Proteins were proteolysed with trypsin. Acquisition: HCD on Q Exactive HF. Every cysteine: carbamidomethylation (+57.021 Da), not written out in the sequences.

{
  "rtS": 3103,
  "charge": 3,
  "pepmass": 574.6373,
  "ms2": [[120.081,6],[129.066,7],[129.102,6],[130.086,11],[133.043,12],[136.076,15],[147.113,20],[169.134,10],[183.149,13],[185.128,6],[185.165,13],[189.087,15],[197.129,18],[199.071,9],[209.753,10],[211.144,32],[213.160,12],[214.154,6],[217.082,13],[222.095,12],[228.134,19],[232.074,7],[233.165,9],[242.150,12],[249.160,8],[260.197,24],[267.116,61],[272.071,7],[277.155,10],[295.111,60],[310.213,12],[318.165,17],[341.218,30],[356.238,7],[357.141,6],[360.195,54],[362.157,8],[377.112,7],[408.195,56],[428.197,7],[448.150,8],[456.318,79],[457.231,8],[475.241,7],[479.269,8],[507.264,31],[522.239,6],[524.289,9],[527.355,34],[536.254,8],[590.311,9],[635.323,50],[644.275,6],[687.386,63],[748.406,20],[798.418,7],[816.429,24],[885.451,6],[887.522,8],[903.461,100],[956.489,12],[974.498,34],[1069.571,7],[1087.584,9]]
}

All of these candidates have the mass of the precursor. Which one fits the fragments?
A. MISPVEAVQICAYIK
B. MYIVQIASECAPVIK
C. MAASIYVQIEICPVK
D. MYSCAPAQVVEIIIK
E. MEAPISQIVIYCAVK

B, peptide MYIVQIASECAPVIK. Compare the matched b and y ions: 2 for A, 14 for B, 1 for C, 3 for D and 1 for E.

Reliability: almost certain
Annotated peaks: [(903.46, "y8"), (456.32, "y4"), (687.39, "y6"), (267.12, "a2"), (295.11, "b2"), (408.20, "b3"), (635.32, "b5"), (974.50, "y9"), (527.36, "y5"), (507.26, "b4"), (341.22, "internal IVQ"), (816.43, "y7"), (260.20, "y2"), (147.11, "y1"), (748.41, "b6"), (228.13, "internal VQ"), (197.13, "internal PV"), (189.09, "internal SE-CO"), (136.08, "Y immonium"), (217.08, "internal SE"), (185.17, "internal IV-CO"), (213.16, "internal IV"), (133.04, "C(cam) immonium"), (242.15, "internal QI"), (310.21, "internal PVI"), (956.49, "y9-H2O"), (130.09, "y1-NH3"), (169.13, "internal PV-CO"), (277.16, "internal YI"), (199.07, "internal SE-H2O"), (1087.58, "y10"), (249.16, "internal YI-CO"), (479.27, "a4"), (448.15, "internal ASEC"), (798.42, "y7-H2O"), (232.07, "internal CA"), (428.20, "internal CAPV"), (1069.57, "y10-H2O"), (377.11, "internal SEC"), (885.45, "y8-H2O"), (214.15, "internal QI-CO"), (185.13, "internal IA"), (129.10, "y1-H2O")]